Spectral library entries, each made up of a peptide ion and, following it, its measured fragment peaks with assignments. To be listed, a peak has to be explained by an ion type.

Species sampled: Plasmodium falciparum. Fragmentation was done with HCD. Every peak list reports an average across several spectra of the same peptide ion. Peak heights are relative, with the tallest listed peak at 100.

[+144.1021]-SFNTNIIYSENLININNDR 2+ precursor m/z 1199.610
mz[136.073]=49 (immonium Y)
mz[145.105]=56 (tag ion)
mz[158.089]=13 (y1-NH3)
mz[175.115]=78 (y1)
mz[200.135]=25 (int(NI-CO))
mz[202.078]=13 (int(ND-CO))
mz[204.142]=21 (a1)
mz[216.093]=23 (int(NT))
mz[226.077]=12 (int(EN-H2O))
mz[228.130]=34 (int(NI))
mz[229.088]=31 (int(NN))
mz[230.072]=16 (int(ND))
mz[232.136]=51 (b1)
mz[244.088]=18 (int(EN))
mz[313.108]=11 (int(SEN-H2O))
mz[331.117]=11 (int(SEN))
mz[342.171]=11 (int(NIN))
mz[344.114]=11 (int(NND))
mz[379.203]=18 (b2)
mz[387.157]=12 (y3-NH3)
mz[404.181]=12 (y3)
mz[465.249]=15 (a3)
mz[493.244]=54 (b3)
mz[501.198]=16 (y4-NH3)
mz[518.222]=21 (y4)
mz[566.296]=11 (a4)
mz[576.281]=33 (b4-H2O)
mz[594.292]=20 (b4)
mz[631.307]=12 (y5)
mz[680.339]=14 (a5)
mz[690.323]=23 (b5-H2O)
mz[691.309]=25 (b5-NH3)
mz[708.333]=100 (b5)
mz[728.323]=12 (y6-NH3)
mz[745.348]=24 (y6)
mz[793.423]=15 (a6)
mz[821.417]=49 (b6)
mz[858.434]=11 (y7)
mz[934.503]=15 (b7)
mz[1085.559]=15 (y9)
mz[1301.633]=17 (y11)
mz[1464.696]=21 (y12)
mz[1577.781]=16 (y13)
Match probability: 99%

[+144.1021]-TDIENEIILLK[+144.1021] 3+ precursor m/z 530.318
mz[145.107]=10 (tag ion)
mz[199.180]=27 (int(II-CO))
mz[215.138]=2 (int(IE-CO))
mz[218.160]=2 (a1)
mz[226.081]=7 (int(EN-H2O))
mz[227.174]=19 (int(II))
mz[243.133]=2 (int(IE))
mz[244.092]=5 (int(EN))
mz[246.156]=5 (b1)
mz[291.214]=100 (y1)
mz[361.183]=42 (b2)
mz[404.298]=67 (y2)
mz[446.271]=3 (a3)
mz[474.267]=25 (b3)
mz[517.382]=34 (y3)
mz[575.314]=3 (a4)
mz[603.309]=28 (b4)
mz[630.465]=21 (y4)
mz[689.357]=3 (a5)
mz[717.352]=30 (b5)
mz[818.399]=8 (a6)
mz[828.382]=2 (b6-H2O)
mz[829.371]=3 (b6-NH3)
mz[846.393]=38 (b6)
mz[959.477]=6 (b7)
Match probability: 99%

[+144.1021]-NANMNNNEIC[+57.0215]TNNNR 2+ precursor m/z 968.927
mz[145.108]=39 (tag ion)
mz[158.092]=7 (y1-NH3)
mz[175.119]=41 (y1)
mz[216.098]=10 (int(TN))
mz[226.082]=12 (int(NE-H2O))
mz[229.094]=42 (int(NN))
mz[231.157]=14 (a1)
mz[244.093]=10 (int(NE))
mz[259.153]=67 (b1)
mz[272.136]=14 (y2-NH3)
mz[289.163]=45 (y2)
mz[302.195]=13 (a2)
mz[330.190]=25 (b2)
mz[343.137]=11 (int(NNN))
mz[386.179]=14 (y3-NH3)
mz[403.205]=45 (y3)
mz[416.238]=17 (a3)
mz[444.233]=100 (b3)
mz[500.222]=10 (y4-NH3)
mz[517.247]=19 (y4)
mz[547.279]=20 (a4)
mz[575.274]=34 (b4)
mz[689.317]=26 (b5)
mz[690.310]=12 (b5 M+1)
mz[778.328]=48 (y6)
mz[803.361]=18 (b6)
mz[891.411]=34 (y7)
mz[917.403]=14 (b7)
mz[960.417]=70 (precursor-NH3++)
mz[1020.454]=23 (y8)
mz[1029.421]=15 (b8-NH3)
mz[1046.445]=19 (b8)
mz[1134.500]=22 (y9)
mz[1159.527]=12 (b9)
mz[1248.542]=26 (y10)
mz[1362.582]=25 (y11)
Match probability: 99%

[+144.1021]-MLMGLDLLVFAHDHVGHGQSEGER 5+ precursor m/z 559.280
mz[110.071]=43 (immonium H)
mz[145.109]=17 (tag ion)
mz[175.119]=28 (y1)
mz[185.165]=31 (int(LV-CO))
mz[195.088]=8 (int(GH))
mz[199.181]=16 (int(LL-CO))
mz[201.124]=41 (int(LD-CO))
mz[209.104]=11 (int(AH))
mz[213.160]=17 (int(LV))
mz[219.150]=20 (int(VF-CO))
mz[227.176]=10 (int(LL))
mz[229.119]=34 (int(LD))
mz[247.145]=11 (int(VF))
mz[248.156]=8 (a1)
mz[253.094]=33 (int(HD))
mz[276.150]=34 (b1)
mz[324.130]=10 (int(AHD))
mz[342.203]=12 (int(LDL))
mz[356.173]=9 (int(FAH))
mz[361.184]=17 (y3)
mz[389.234]=40 (b2)
mz[450.202]=16 (y8++)
mz[461.193]=13 (int(AHDH))
mz[471.199]=10 (int(FAHD))
mz[478.713]=9 (y9++)
mz[482.216]=34 (y13+++)
mz[492.280]=12 (a3)
mz[505.894]=19 (y14+++)
mz[520.275]=28 (b3)
mz[528.247]=9 (y10++)
mz[554.917]=33 (y15+++)
mz[577.256]=12 (y5)
mz[577.297]=76 (b4)
mz[587.940]=19 (y16+++)
mz[588.274]=23 (y16+++ M+1)
mz[596.777]=23 (y11++)
mz[625.636]=11 (y17+++)
mz[654.290]=21 (y12++)
mz[662.386]=8 (a5)
mz[690.381]=17 (b5)
mz[705.317]=12 (y6)
mz[713.816]=8 (y13-H2O++)
mz[722.820]=28 (y13++)
mz[758.338]=33 (y14++)
mz[762.338]=58 (y7)
mz[805.408]=100 (b6)
mz[831.872]=33 (y15++)
mz[881.406]=10 (y16++)
mz[899.397]=12 (y8)
mz[918.492]=12 (b7)
mz[956.419]=56 (y9)
mz[1055.489]=19 (y10)
mz[1192.547]=14 (y11)
Match probability: 99%